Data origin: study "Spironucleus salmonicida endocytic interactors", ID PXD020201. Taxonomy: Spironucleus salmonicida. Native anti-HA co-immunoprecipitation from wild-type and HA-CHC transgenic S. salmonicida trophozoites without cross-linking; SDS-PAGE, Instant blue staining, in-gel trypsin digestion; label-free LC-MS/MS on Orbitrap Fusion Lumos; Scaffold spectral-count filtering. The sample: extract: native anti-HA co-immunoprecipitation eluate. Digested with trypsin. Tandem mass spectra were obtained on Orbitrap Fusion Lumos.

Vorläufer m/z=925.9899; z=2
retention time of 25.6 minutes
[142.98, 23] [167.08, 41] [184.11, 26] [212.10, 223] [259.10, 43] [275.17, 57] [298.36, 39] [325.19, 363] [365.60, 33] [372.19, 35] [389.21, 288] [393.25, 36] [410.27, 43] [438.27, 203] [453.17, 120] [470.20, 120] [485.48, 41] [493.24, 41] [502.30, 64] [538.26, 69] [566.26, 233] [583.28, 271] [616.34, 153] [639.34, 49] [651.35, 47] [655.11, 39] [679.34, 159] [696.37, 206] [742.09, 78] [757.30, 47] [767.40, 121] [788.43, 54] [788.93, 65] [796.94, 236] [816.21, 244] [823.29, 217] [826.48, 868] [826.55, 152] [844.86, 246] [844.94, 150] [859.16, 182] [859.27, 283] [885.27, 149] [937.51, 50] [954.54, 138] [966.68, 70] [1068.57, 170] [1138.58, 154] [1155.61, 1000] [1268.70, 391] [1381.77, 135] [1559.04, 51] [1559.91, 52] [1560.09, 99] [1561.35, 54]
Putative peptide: SGNPNLISNQPLNINGAK 99%
PTMs: none; Calculated monoisotopic mass: 1849.9646 Da; Matched intensity: 69%; Cleavages seen: 11 of 17; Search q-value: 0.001; Protein: Uncharacterized protein (SS50377_17842, V6LP75); Organism: Spironucleus salmonicida
Labelled peaks:
[142.98, 23] [none] [167.08, 41] [none] [184.11, 26] [internal NP-CO] [212.10, 223] [internal NP] [259.10, 43] [b3+] [275.17, 57] [y3+] [298.36, 39] [none] [325.19, 363] [internal PNL] [365.60, 33] [none] [372.19, 35] [y4-NH3+] [389.21, 288] [y4+] [393.25, 36] [none] [410.27, 43] [none] [438.27, 203] [internal PNLI] [453.17, 120] [b5-NH3+] [470.20, 120] [b5+] [485.48, 41] [none] [493.24, 41] [none] [502.30, 64] [y5+] [538.26, 69] [none] [566.26, 233] [b6-NH3+] [583.28, 271] [b6+] [616.34, 153] [y6+] [639.34, 49] [internal PNLISN] [651.35, 47] [none] [655.11, 39] [none] [679.34, 159] [b7-NH3+] [696.37, 206] [b7+] [742.09, 78] [none] [757.30, 47] [none] [767.40, 121] [none] [788.43, 54] [y15-NH3++] [788.93, 65] [y15-NH3++ isotope] [796.94, 236] [y15++] [816.21, 244] [none] [823.29, 217] [none] [826.48, 868] [y8+] [826.55, 152] [none] [844.86, 246] [none] [844.94, 150] [none] [859.16, 182] [none] [859.27, 283] [none] [885.27, 149] [none] [937.51, 50] [y9-NH3+] [954.54, 138] [y9+] [966.68, 70] [none] [1068.57, 170] [y10+] [1138.58, 154] [y11-NH3+] [1155.61, 1000] [y11+] [1268.70, 391] [y12+] [1381.77, 135] [y13+] [1559.04, 51] [none] [1559.91, 52] [none] [1560.09, 99] [none] [1561.35, 54] [none]